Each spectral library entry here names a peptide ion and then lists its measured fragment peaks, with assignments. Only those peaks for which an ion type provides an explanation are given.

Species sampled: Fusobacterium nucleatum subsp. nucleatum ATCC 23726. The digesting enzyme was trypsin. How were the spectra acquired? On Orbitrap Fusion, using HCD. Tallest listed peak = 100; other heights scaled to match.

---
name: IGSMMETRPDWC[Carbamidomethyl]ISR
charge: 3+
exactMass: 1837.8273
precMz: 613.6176
moz: [171.113,173.128,175.119,183.113,201.124,240.135,245.125,258.091,258.145,276.102,535.266,595.792,651.309,660.313,721.347,725.833,791.354,834.870,854.376,863.381,933.427,1173.549,1302.588]
height: [20,6,24,12,39,9,5,7,13,5,6,39,6,20,50,42,15,30,16,100,36,6,6]
ion: ["b2","int(IS-CO)","y1","int(IS-H2O)","int(IS)","b3-H2O","y2-NH3","int(GSM-H2O)","b3","int(GSM)","y4","y9^2+","y10-H2O^2+","y10^2+","y5","y11^2+","y12^2+","y13^2+","y14-H2O^2+","y14^2+","y7","y9-NH3","y10-NH3"]
Estimated probability: 99%

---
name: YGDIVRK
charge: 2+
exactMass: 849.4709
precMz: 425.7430
moz: [112.087,129.102,130.086,136.076,147.113,193.097,221.093,286.188,336.120,402.283,515.367,630.394,687.416]
height: [10,16,7,100,11,5,4,4,4,9,15,7,31]
ion: ["imm(R-NH3)","y1-H2O","y1-NH3","imm(Y)","y1","a2","b2","y2-NH3","b3","y3","y4","y5","y6"]
Estimated probability: 99%